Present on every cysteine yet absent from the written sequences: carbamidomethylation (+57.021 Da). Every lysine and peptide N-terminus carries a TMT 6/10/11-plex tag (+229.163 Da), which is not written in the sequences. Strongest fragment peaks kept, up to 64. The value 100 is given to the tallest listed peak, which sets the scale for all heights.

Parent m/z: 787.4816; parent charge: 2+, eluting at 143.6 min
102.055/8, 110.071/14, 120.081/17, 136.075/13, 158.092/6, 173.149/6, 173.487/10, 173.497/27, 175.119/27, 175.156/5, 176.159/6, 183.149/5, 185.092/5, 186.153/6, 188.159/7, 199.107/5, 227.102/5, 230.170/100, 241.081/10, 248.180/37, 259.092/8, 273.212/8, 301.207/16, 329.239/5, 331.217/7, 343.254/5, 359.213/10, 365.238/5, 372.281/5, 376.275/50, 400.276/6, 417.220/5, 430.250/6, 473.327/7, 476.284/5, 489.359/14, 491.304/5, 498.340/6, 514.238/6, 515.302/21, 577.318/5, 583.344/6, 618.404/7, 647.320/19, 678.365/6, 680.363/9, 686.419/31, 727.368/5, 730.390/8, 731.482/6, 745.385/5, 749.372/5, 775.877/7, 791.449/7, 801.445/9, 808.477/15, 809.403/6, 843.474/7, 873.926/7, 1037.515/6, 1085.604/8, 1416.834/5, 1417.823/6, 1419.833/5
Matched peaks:
376.275 y1
489.359 y2
618.404 y3
731.482 y4
301.207 b1
400.276 b2
515.302 b3
730.390 b5
843.474 b6
1085.604 b8
273.212 a1
372.281 a2
102.055 immonium E
230.170 whole tag
Hits:
* AVDQSLLELK - 99%
Modifications: only the fixed ones
Chemical formula: C65[13C]8H126N14[15N]2O21
Mass error: -0.4 ppm
Matched intensity: 37%
Backbone bonds with an ion: 8 of 9
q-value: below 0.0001
Order taken from the database: Q4-S5

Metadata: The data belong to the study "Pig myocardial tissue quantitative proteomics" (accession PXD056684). The biological source of the sample is Sus scrofa domesticus. Proteins were subjected to digestion with trypsin. Precursors were fragmented using HCD; instrument: Orbitrap Fusion.